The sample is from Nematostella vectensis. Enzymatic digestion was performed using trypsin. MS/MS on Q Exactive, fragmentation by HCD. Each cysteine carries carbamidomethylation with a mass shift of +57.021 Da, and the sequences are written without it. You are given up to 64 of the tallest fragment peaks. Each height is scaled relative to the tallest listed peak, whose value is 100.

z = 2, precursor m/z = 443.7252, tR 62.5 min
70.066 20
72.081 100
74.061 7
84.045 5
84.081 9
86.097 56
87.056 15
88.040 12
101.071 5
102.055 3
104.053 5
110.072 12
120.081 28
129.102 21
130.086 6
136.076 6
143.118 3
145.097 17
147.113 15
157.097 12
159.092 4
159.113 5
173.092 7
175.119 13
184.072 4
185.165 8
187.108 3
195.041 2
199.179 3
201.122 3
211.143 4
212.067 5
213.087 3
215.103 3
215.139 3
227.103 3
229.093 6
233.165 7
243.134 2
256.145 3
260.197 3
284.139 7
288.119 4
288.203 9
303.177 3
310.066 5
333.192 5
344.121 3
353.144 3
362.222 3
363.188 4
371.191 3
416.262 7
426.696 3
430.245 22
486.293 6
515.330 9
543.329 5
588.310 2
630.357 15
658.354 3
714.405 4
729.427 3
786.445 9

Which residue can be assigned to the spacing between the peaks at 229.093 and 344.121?
The distance between the peaks is 115.028, which fits the residue mass of aspartate (D), 115.027.

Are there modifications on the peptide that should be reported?
No, there is none to report.

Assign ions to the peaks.
- 147.113: y1 +K
- 333.192: y2 +W
- 430.245: y3 +P
- 543.329: y4 +L
- 658.354: y5 +D
- 229.093: b2 +NN
- 344.121: b3 +D
- 129.102: y1-H2O
- 130.086: y1-NH3
- 212.067: b2-NH3
- 87.056: a1
- 70.066: imm. P
- 84.081: imm. K-NH3
- 86.097: imm. L/I
- 88.040: imm. D
- 159.092: imm. W

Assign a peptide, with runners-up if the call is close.
1) NNDLPWK (prob. 0.99)
Further peaks fit a co-eluting peptide: VGVDVLQR (2+, m/z 443.26): b2 157.097, y1 175.119, y2 303.177, b4 371.191, y3 416.262, y4 515.330, y5 630.357, y6 729.427, y7 786.445